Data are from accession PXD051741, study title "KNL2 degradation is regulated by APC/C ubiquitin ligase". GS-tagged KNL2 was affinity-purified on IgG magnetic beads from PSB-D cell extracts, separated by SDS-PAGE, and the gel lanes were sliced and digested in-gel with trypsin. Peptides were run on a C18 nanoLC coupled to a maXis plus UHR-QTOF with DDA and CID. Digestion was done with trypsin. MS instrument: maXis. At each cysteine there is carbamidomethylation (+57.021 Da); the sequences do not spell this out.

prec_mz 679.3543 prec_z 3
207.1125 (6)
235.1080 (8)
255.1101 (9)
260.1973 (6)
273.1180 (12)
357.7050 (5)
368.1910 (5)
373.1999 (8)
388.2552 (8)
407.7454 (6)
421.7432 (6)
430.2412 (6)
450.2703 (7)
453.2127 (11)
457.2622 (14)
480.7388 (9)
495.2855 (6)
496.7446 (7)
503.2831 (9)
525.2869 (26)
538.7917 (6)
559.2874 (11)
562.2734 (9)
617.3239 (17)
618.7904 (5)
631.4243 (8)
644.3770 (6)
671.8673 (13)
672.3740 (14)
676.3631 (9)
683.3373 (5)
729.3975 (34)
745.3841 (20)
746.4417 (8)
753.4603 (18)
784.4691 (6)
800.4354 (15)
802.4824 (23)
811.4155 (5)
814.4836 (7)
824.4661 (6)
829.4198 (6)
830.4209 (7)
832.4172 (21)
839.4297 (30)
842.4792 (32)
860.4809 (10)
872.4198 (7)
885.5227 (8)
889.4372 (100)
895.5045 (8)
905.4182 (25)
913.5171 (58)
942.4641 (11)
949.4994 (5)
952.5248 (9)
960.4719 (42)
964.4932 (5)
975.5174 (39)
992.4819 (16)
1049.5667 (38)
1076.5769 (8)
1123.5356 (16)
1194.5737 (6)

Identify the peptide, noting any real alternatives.
1. IGAIM[Oxidation]GLGIAYAGSQNDQIK [99%]

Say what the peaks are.
889.44	y8+
913.52	b10+
960.47	y9+
729.40	b8+
842.48	b9+
832.42	y7+
745.38	y6+
617.32	y5+
1123.54	y10+
672.37	b7+
273.12	int(GSQ)
942.46	y9-H2O+
559.29	b6+
562.27	y10++
503.28	y4+
480.74	y9++
255.11	int(GSQ-H2O)
1076.58	b11+
235.11	int(AY)
885.52	a10+
895.50	b10-H2O+
373.20	y6++
388.26	y3+
872.42	y8-NH3+
814.48	a9+
644.38	a7+
207.11	int(AY-CO)
1194.57	y11+
824.47	b9-H2O+
260.20	y2+

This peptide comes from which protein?
26S proteasome non-ATPase regulatory subunit 2 homolog B (RPN1B, Q6XJG8), residues 484 to 503; the same sequence is also encoded elsewhere (other genes: 2).